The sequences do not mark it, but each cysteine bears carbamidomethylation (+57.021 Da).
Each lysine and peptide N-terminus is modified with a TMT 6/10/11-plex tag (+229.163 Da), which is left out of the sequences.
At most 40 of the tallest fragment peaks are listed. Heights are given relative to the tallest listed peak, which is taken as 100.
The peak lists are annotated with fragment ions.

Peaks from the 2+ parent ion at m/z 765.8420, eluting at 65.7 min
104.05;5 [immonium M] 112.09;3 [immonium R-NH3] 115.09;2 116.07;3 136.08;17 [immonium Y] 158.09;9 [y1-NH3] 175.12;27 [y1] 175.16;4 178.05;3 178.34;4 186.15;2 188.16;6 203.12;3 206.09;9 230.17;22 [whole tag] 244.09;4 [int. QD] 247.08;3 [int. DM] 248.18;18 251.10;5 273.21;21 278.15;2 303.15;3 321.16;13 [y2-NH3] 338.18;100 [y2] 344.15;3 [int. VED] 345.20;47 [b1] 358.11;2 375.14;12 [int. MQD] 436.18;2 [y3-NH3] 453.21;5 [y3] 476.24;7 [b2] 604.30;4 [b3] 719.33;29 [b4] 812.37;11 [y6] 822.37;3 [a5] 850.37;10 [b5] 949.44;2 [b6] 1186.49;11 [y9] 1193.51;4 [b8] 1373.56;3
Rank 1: N[Deamidated]MQDMVEDYR
Reliability: near certain
Modifications: deamidation on N1; Chemical formula: C60[13C]4H100N15[15N]O23S2; Explained intensity: 80%; Protein: Keratin, type II cytoskeletal 1 (KRT1, P04264); Residues: 258-267; Protein's organism: Homo sapiens

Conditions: Species in the dataset: Homo sapiens and Rattus norvegicus. Proteolysis: trypsin. Recorded with HCD fragmentation (instrument: Orbitrap Fusion Lumos).